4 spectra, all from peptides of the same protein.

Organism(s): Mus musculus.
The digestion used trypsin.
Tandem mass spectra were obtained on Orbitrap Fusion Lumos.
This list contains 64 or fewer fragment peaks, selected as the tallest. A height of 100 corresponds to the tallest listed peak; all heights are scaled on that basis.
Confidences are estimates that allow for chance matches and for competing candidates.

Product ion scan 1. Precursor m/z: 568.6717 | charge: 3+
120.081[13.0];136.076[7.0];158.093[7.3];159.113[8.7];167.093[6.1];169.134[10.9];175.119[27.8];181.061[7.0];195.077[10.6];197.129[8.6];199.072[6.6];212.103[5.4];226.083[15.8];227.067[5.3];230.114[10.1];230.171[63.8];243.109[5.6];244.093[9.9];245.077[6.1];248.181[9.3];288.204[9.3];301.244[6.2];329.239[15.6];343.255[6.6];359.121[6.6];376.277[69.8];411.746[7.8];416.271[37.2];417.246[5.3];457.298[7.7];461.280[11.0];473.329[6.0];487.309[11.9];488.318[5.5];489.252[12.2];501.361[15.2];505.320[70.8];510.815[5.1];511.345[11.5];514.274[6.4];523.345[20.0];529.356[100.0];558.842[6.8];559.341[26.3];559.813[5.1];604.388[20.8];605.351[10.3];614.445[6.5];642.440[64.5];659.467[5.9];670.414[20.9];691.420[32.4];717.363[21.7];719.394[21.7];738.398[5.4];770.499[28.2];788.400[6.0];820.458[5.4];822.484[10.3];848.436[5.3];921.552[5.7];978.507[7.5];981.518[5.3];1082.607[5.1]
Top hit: (+229.16)-VSLLQNESVEK(+229.16)
How sure: very high
What each peak is: 529.356 [b3], 505.320 [y2], 376.277 [y1], 642.440 [b4], 230.171 [whole tag], 416.271 [b2], 691.420 [y4], 770.499 [b5], 604.388 [y3], 226.083 [internal NE-H2O], 329.239 [b1], 501.361 [a3], 487.309 [y2-H2O], 511.345 [b3-H2O], 244.093 [internal NE], 614.445 [a4], 301.244 [a1], 243.109 [internal QN], 820.458 [y5], 1082.607 [b8-H2O]

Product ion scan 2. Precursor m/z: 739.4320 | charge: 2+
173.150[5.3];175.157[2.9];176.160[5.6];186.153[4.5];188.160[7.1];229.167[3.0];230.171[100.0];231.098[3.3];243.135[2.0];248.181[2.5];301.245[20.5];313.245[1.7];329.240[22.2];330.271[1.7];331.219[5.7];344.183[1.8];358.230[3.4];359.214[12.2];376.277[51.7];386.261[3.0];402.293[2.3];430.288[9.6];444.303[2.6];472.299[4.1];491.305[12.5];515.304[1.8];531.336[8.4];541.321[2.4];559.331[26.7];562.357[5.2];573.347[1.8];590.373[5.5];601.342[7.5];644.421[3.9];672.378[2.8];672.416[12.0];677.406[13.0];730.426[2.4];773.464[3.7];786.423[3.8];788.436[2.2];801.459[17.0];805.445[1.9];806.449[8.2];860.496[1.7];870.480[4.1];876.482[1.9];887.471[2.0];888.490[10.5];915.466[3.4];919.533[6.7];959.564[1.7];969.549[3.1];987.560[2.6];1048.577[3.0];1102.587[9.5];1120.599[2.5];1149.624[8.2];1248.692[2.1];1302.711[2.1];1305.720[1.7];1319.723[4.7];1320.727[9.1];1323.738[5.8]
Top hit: (+229.16)-VTELESVDK(+229.16)
How sure: very high
What each peak is: 230.171 [whole tag], 376.277 [y1], 559.331 [b3], 329.240 [b1], 301.245 [a1], 801.459 [b5], 677.406 [y4], 491.305 [y2], 672.416 [b4], 888.490 [b6], 430.288 [b2], 1102.587 [b8], 531.336 [a3], 806.449 [y5], 1149.624 [y8], 919.533 [y6], 590.373 [y3], 870.480 [b6-H2O], 644.421 [a4], 773.464 [a5], 231.098 [internal TE], 969.549 [b7-H2O], 1048.577 [y7], 987.560 [b7], 730.426 [parent-H2O²⁺], 541.321 [b3-H2O], 402.293 [a2], 788.436 [y5-H2O], 243.135 [internal EL], 344.183 [internal TEL], 573.347 [y3-NH3], 959.564 [a7], 860.496 [a6]
Looks chimeric with: (+229.16)-EIEANEWK(+229.16), charge 2, m/z 738.91; its peaks: 472.299 [b2], 562.357 [y2], 601.342 [b3], 672.378 [b4], 786.423 [b5], 805.445 [y4], 876.482 [y5], 915.466 [b6]

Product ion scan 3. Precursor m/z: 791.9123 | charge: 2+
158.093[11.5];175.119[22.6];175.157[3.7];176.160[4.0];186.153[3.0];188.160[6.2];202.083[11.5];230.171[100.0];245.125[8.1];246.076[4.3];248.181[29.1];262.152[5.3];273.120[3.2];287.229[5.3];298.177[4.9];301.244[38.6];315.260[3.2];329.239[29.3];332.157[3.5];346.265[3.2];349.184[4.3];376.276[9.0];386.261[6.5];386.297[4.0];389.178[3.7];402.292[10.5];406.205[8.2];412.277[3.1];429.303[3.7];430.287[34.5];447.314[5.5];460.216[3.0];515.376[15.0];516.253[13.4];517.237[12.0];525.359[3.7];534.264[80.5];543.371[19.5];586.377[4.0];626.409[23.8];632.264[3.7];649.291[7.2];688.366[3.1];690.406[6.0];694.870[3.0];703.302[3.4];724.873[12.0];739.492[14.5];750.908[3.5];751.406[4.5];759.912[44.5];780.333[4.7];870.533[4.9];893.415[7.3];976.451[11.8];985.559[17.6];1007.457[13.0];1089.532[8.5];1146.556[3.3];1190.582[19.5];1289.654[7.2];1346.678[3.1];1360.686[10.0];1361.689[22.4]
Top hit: (+229.16)-VTLM(+15.99)LMDQGSSR
How sure: very high
What each peak is: 230.171 [whole tag], 534.264 [y5], 759.912 [parent-CH4SO²⁺], 301.244 [a1], 430.287 [b2], 329.239 [b1], 626.409 [b4-CH4SO], 175.119 [y1], 543.371 [b3], 1190.582 [y11-CH4SO], 985.559 [b7-CH4SO], 515.376 [a3], 739.492 [b5-CH4SO], 516.253 [y5-H2O], 517.237 [y5-NH3], 976.451 [y9-CH4SO], 158.093 [y1-NH3], 402.292 [a2], 1089.532 [y10-CH4SO], 406.205 [y4], 245.125 [y2-NH3], 893.415 [y8], 649.291 [y6], 690.406 [b4], 262.152 [y2], 870.533 [b6-CH4SO], 780.333 [y7], 349.184 [y3], 632.264 [y6-NH3], 389.178 [y4-NH3], 525.359 [b3-H2O], 332.157 [y3-NH3], 273.120 [internal QGS], 412.277 [b2-H2O]

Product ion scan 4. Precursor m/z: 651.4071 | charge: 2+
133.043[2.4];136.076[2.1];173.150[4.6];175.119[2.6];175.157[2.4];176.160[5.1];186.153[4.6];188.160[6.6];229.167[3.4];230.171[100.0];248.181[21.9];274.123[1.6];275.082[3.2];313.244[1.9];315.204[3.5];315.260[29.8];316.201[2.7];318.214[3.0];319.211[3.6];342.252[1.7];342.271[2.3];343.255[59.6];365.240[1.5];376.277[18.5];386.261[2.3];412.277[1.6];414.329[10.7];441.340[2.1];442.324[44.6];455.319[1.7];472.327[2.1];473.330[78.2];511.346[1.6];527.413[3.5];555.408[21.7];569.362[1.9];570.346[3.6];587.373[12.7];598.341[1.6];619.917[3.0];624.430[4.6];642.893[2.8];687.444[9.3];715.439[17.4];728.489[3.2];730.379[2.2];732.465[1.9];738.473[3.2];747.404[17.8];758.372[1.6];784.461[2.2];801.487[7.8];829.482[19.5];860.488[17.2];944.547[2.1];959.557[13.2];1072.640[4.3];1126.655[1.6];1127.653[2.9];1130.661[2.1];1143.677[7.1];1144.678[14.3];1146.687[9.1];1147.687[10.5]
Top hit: (+229.16)-LVLC(+57.02)NPK(+229.16)
How sure: very high
What each peak is: 230.171 [whole tag], 473.330 [y2], 343.255 [b1], 442.324 [b2], 315.260 [a1], 555.408 [b3], 829.482 [b5], 376.277 [y1], 747.404 [y4], 715.439 [b4], 860.488 [y5], 959.557 [y6], 587.373 [y3], 414.329 [a2], 687.444 [a4], 801.487 [a5], 570.346 [y3-NH3], 527.413 [a3], 275.082 [internal C(+57.02)N], 642.893 [parent-NH3²⁺], 133.043 [imm C(cam)], 730.379 [y4-NH3], 569.362 [y3-H2O], 455.319 [y2-H2O], 274.123 [internal LC(+57.02)]

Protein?
TNF receptor-associated factor 3 (Traf3, Q60803).

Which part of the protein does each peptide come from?
LVLCNPK (57-63), VSLLQNESVEK (273-283), VTELESVDK (360-368), VTLMLMDQGSSR (493-504).

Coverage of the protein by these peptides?
39/567 residues (7%).